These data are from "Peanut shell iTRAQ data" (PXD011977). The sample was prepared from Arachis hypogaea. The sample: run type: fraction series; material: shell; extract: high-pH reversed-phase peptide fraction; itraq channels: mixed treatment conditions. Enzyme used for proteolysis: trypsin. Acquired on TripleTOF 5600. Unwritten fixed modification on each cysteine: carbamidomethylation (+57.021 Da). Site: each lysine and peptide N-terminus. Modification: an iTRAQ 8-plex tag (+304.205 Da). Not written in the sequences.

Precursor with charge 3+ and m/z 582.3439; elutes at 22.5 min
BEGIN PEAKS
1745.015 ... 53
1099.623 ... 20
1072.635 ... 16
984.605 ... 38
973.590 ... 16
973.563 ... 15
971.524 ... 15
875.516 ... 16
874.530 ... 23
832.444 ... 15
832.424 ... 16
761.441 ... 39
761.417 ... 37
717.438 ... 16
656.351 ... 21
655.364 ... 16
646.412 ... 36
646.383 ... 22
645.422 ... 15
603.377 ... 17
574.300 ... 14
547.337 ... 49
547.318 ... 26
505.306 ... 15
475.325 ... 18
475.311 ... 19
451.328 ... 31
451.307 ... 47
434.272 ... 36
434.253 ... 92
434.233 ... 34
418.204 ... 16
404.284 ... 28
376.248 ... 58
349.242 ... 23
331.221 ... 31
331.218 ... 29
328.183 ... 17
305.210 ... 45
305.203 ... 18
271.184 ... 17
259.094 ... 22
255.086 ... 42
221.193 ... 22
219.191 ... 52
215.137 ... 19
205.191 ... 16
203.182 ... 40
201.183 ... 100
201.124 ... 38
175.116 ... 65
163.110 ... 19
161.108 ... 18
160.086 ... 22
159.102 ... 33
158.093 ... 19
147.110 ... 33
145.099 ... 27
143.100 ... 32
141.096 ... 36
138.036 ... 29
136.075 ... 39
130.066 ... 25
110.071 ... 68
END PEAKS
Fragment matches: 158.09 y1-NH3, 175.12 y1, 328.18 y6-H2O²⁺, 331.22 y2, 434.25 b1, 547.34 b2, 574.30 y5, 646.41 b3, 655.36 y6-H2O, 656.35 y6-NH3, 761.44 b4, 874.53 b5, 973.59 b6, 984.61 y9, 1072.64 b7, 1099.62 y10, 1745.02 p
Candidate peptides:
1. ELVN(+0.98)LVVVAGDRR (99%)
Elemental formula: C69[13C]7H133N22[15N]O23; Calculated mass: 1744.0150 Da; Error: -2.9 ppm; Explained intensity: 29%; Bond coverage: 10 of 12; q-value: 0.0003; Order taken from the database: A9-D11